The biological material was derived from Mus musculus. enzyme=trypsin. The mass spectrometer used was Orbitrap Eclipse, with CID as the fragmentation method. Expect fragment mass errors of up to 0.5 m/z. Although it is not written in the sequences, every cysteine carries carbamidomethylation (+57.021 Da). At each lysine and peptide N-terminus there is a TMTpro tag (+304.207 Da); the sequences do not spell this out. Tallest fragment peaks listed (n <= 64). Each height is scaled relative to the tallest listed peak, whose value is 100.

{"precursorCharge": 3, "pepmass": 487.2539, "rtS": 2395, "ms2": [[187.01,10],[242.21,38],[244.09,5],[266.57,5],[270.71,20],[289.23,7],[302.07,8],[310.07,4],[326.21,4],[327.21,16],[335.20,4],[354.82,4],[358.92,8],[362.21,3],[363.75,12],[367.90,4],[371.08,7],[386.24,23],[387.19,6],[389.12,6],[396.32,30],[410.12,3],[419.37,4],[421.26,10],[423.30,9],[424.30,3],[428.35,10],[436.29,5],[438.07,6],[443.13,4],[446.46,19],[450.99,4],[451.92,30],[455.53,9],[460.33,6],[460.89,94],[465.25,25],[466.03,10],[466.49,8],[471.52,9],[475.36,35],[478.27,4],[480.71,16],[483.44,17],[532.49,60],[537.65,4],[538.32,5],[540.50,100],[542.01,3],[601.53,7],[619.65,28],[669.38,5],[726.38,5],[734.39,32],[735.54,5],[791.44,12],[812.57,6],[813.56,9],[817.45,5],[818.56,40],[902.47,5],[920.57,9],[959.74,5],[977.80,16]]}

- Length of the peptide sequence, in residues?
  Residues: 13.

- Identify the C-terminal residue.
  Arginine (R)

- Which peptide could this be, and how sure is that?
  - GGLSDGEGPPGGR (0.99)

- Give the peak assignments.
  242.21 y5^2+, 270.71 y6^2+, 289.23 y3, 335.20 y7^2+, 363.75 y8^2+, 386.24 y4, 387.19 y4 13C, 396.32 b6^2+, 419.37 b2, 421.26 y9^2+, 451.92 b7-H2O^2+, 460.89 b7^2+, 483.44 y5, 532.49 b3, 540.50 y6, 601.53 b4-H2O, 619.65 b4, 669.38 y7, 726.38 y8, 734.39 b5, 735.54 b5 13C, 791.44 b6, 920.57 b7, 977.80 b8

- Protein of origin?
  Synaptic vesicle glycoprotein 2A (Sv2a, Q9JIS5), residues 124 to 136.

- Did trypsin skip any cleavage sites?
  None.

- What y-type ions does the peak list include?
  y3, y4, y5, y6, y7, y8 and y9.